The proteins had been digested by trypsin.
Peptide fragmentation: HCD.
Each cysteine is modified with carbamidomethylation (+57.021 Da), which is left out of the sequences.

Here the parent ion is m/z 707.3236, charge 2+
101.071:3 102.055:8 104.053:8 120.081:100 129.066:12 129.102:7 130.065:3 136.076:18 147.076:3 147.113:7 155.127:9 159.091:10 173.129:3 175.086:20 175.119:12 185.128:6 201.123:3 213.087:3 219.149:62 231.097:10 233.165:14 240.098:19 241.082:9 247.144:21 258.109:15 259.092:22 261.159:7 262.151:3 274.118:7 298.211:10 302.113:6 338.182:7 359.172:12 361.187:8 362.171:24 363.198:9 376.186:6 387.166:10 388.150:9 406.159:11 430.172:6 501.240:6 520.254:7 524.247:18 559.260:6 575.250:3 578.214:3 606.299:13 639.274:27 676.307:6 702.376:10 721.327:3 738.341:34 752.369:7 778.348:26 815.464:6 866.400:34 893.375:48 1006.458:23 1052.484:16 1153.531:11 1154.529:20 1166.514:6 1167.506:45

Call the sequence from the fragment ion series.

The uncharged mass of the precursor at m/z 707.3236 (2+) is 1412.633 Da.

Take water plus a proton (19.018) as the start and read the y series from the C-terminus:
y1 175.119: +156.101 = R
y2 338.182: +163.063 = Y
y? 524.247: +186.065 = a gap consistent with W, or A + D, or E + G
y? 639.274: +115.027 = D
y? 738.341: +99.067 = V
y? 866.400: +128.059 = Q
y? 1052.484: +186.084 = W
y? 1167.506: +115.022 = perhaps D
Last y -> MH+ (whole peptide): 246.13 = a gap consistent with F + V

b fragments, read from the N-terminus, starting with one proton (1.007):
b2 247.144: +246.137 = a gap consistent with F + V
b3 362.171: +115.027 = perhaps D
b5 676.307: +314.136 = a gap consistent with Q + W

What the steps support is [246.137 Da][115.027 Da]WQVD[186.065 Da]YR; they leave the rest open.

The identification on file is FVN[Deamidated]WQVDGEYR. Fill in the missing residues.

246.137 Da is FV, whose residues add up to 246.137.
115.027 Da is N[Deamidated], whose residues add up to 115.027.
186.065 Da is GE, whose residues add up to 186.064.
The peptide's calculated mass is 1412.636 Da.

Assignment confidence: very strong
Ion assignments: 175.12 y1 +R, 338.18 y2 +Y, 524.25 y4 +GE, 639.27 y5 +D, 738.34 y6 +V, 866.40 y7 +Q, 1052.48 y8 +W, 1167.51 y9 +N[Deamidated], 247.14 b2 +FV, 362.17 b3 +N[Deamidated], 676.31 b5 +WQ, 575.25 y9-H2O 2+, 219.15 a2, 274.12 internal N[Deamidated]W-CO, 302.11 internal N[Deamidated]W, 430.17 internal N[Deamidated]WQ, 101.07 imm(Q), 102.06 imm(E), 120.08 imm(F), 136.08 imm(Y), 159.09 imm(W)